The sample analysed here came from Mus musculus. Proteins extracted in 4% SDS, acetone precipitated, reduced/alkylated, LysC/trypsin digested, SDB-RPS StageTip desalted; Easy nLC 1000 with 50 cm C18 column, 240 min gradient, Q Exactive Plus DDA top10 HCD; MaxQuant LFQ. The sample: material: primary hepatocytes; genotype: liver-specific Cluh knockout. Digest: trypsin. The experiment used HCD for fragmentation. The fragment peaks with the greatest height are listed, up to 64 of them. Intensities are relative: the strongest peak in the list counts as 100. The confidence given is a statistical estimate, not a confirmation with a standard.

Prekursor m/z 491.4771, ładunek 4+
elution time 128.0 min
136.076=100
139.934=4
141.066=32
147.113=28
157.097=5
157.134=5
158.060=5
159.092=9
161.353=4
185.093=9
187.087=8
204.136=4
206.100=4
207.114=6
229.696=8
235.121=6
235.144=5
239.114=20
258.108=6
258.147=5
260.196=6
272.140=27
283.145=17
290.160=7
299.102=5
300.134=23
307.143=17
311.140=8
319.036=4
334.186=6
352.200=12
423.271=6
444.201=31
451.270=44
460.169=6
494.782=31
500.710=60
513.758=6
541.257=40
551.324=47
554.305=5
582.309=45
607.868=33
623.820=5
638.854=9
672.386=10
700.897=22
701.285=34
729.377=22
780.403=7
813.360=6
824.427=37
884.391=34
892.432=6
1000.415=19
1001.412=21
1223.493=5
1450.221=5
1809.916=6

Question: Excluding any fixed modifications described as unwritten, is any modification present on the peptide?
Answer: Yes. On the peptide: oxidation on W10, carbamidomethylation on C11 and carbamidomethylation on C14.

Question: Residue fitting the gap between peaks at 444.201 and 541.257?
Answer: The difference is 97.056, which corresponds to proline (P), residue mass 97.053.

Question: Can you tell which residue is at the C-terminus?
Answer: Lysine, symbol K.

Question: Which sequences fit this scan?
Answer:
1. HTLVMFYAPW[Oxidation]C[Carbamidomethyl]PHC[Carbamidomethyl]K (probable)
2. HTLVMFYAP[Oxidation]WC[Carbamidomethyl]PHC[Carbamidomethyl]K (outside chance)
Positional isomers that this scan does not fully resolve.

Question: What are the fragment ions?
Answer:
m/z 136.08: Y immonium
m/z 147.11: y1
m/z 159.09: W immonium
m/z 235.12: internal PH
m/z 239.11: b2
m/z 272.14: internal PW[Oxidation]-CO
m/z 283.15: internal FY-CO
m/z 300.13: internal PW[Oxidation]
m/z 307.14: y2
m/z 311.14: internal FY
m/z 334.19: b3-H2O
m/z 352.20: b3
m/z 423.27: a4
m/z 444.20: y3
m/z 451.27: b4
m/z 460.17: internal PW[Oxidation]C[Carbamidomethyl]
m/z 500.71: y7^2+
m/z 541.26: y4
m/z 582.31: b5
m/z 701.29: y5
m/z 729.38: b6
m/z 892.43: b7
m/z 1000.42: y7
m/z 1001.41: y7 M+1

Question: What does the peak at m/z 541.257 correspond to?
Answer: That peak, m/z 541.257, is y4: the last 4 residues (PHCK), charge 1+.

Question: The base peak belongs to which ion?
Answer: The signal at m/z 136.076 is annotated Y immonium: the immonium ion of tyrosine.

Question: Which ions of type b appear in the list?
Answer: b2, b3, b4, b5, b6 and b7.

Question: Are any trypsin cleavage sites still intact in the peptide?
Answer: It has none.